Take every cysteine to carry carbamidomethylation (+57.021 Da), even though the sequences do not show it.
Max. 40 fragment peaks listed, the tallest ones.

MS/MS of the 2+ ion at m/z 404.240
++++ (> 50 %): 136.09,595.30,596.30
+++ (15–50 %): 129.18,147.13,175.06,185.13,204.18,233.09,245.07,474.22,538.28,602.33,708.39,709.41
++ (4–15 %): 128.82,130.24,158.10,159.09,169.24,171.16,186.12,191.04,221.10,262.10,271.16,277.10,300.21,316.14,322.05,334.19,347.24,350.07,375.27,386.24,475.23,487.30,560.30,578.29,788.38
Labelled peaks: 136.09 -> Imm-Y | 158.10 -> y1-NH3+ | 175.06 -> y1+ | 185.13 -> a2+ | 245.07 -> y2-NH3+ | 262.10 -> y2+ | 375.27 -> y3+ | 538.28 -> y4+ | 578.29 -> y5-NH3+ | 595.30 -> y5+ | 708.39 -> y6+
Proposed peptide: VLGYLSR
Reliability: almost certain
Modified residues: none
Intensity explained: 44%
Cleavages seen: 6 of 6
Organism: Trichodesmium erythraeum
Measured neutral mass: 806.465 Da
Order not shown by the fragments: none

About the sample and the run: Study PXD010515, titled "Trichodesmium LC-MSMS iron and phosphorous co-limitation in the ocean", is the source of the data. This one is from Trichodesmium erythraeum IMS101. Recorded for this sample: strain: IMS101. Digestion protease: trypsin. Measurements were performed with Orbitrap Fusion as the instrument. MS2 resolution: low (0.5 m/z tolerance).